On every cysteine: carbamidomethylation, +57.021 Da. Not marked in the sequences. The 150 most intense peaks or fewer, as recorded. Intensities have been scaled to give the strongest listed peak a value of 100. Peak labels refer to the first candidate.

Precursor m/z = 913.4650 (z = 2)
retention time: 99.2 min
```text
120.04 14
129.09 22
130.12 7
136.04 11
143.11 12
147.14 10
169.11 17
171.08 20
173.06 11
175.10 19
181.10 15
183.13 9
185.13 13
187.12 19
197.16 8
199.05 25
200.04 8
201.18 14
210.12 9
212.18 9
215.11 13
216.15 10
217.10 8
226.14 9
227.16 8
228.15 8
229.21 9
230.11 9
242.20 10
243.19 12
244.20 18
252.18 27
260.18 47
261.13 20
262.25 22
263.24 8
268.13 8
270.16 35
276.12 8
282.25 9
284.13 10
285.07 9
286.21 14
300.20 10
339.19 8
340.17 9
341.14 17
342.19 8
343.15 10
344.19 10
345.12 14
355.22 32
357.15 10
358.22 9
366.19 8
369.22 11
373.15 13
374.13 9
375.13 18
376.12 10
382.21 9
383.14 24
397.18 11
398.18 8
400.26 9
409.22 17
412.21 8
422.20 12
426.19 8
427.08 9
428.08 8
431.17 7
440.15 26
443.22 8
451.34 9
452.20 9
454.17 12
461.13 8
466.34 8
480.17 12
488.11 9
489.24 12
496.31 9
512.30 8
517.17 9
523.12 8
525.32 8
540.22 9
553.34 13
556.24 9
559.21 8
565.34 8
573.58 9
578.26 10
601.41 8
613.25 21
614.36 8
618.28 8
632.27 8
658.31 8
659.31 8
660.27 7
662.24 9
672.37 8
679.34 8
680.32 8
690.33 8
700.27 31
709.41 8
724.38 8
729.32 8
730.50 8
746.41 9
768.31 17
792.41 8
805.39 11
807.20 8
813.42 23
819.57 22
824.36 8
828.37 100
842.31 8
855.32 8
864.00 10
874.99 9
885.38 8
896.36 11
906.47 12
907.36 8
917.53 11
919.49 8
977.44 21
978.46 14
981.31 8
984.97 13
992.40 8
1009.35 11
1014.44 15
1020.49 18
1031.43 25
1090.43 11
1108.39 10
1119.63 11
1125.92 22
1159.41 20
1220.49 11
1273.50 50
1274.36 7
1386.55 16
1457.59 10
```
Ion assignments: 120.04 imm F, 143.11 a2, 171.08 b2, 175.10 y1, 268.13 b3, 341.14 a4, 369.22 b4, 409.22 y3, 412.21 a5, 422.20 b5-H2O, 440.15 b5, 525.32 a6, 553.34 b6, 556.24 y4, 613.25 y5, 614.36 y5 13C, 700.27 y6, 729.32 y12++, 813.42 y7, 828.37 y14++, 864.00 y15++, 1014.44 y8-NH3, 1031.43 y8, 1159.41 y9, 1273.50 y10, 1274.36 y10 13C, 1386.55 y11, 1457.59 y12
Sequence: VAPTAINQW[Dioxidation]LSGFFSR [90%]
Elemental formula: C84H124N22O24
Share of listed intensity explained: 28%
Cleavages seen: 14 of 15
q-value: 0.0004
Residues the ladder does not order: F14-S15

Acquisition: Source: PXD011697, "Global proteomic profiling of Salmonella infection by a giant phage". The sample originates from Salmonella phage SPN3US. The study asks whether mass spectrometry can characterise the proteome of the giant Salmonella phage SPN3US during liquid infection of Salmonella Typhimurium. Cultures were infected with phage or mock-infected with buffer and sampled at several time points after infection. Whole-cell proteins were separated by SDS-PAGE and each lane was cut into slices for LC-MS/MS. Sample details: material: cells; medium: M9CA medium with glucose. Digestion of the proteins employed trypsin. The spectra were recorded on Orbitrap Fusion Lumos. Fragments were measured at unit resolution, so match them within 0.5 m/z.